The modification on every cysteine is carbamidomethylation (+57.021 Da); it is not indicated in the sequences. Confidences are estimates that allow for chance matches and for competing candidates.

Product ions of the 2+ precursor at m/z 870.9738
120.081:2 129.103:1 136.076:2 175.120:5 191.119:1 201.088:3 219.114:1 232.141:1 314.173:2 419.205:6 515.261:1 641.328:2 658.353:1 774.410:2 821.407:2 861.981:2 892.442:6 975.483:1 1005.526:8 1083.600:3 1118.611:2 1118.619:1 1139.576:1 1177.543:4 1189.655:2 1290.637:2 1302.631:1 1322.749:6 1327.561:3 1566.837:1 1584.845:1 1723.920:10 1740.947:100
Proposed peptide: RFDGLGPAVAVPLGSER
Conf.: 90%
Lower-ranked matches: n/a
Modifications: none | From protein: Redox sensor histidine kinase response regulator DevS (devS2, A0ABY3ZBT6) | Position in protein: 305-321 | Order not fixed by the main ion series: F2-D3, G4-V11, P12-E16
Fragment assignments: 1740.947 parent, 1322.749 y14, 419.205 b3, 175.120 y1, 1083.600 b11, 120.081 F immonium, 641.328 y6-NH3, 1566.837 b16, 1584.845 y16, 658.353 y6

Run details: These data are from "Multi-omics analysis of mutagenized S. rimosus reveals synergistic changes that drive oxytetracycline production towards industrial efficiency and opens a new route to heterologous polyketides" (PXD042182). The analysed material came from Streptomyces rimosus subsp. rimosus. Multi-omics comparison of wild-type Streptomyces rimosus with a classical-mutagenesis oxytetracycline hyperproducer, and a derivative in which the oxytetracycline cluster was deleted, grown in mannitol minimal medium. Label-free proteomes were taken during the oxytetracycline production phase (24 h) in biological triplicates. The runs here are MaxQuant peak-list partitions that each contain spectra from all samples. The sample: material: cells. Peptides were generated by digestion with trypsin. Note that the instrument was Q Exactive HF. Where isotope peaks gave a fragment's charge, it was converted to its singly charged m/z.